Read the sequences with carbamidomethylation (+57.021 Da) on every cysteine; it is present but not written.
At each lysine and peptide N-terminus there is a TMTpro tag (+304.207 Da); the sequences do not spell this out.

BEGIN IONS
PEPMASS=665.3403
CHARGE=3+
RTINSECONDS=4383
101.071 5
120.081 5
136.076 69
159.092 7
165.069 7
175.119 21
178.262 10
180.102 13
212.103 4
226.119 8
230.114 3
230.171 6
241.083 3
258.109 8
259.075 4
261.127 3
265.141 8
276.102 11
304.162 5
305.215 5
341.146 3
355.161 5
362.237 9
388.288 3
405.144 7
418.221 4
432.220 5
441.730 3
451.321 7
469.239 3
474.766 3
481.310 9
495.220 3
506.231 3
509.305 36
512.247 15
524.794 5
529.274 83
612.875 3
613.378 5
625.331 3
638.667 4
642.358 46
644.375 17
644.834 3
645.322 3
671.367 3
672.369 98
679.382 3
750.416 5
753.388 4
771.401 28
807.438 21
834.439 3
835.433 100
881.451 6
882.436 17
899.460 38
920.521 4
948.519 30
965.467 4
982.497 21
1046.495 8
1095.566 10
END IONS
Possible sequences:
- GFYYLM[Oxidation]QELPQER (99%)
Modifications: oxidation on M6
Precursor mass error: +2.5 ppm
Matched intensity: 85%
Bonds covered: 12 of 12
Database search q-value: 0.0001
Taxon: Mus musculus
Labelled peaks: 101.071 imm. Q, 120.081 imm. F, 136.076 imm. Y, 175.119 y1, 226.119 internal PQ, 230.114 internal QE-CO, 258.109 internal QE, 261.127 internal LM[Oxidation], 265.141 y4²⁺, 276.102 internal M[Oxidation]Q, 304.162 y2, 305.215 tag ion, 355.161 internal PQE, 362.237 b1, 405.144 internal M[Oxidation]QE, 432.220 y3, 481.310 a2, 509.305 b2, 512.247 y4-NH3, 529.274 y4, 625.331 y5-NH3, 642.358 y5, 644.375 a3, 672.369 b3, 753.388 y6-H2O, 771.401 y6, 807.438 a4, 835.433 b4, 881.451 y7-H2O, 882.436 y7-NH3, 899.460 y7, 920.521 a5, 948.519 b5, 982.497 y8-CH4SO, 1046.495 y8

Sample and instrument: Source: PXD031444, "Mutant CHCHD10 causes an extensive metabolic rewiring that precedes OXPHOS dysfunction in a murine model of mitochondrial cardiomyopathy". Material from Mus musculus was analysed. Recorded for this sample: material: heart. The digestion used trypsin. Mass spectrometer: Orbitrap Fusion Lumos. Fragmentation method: HCD.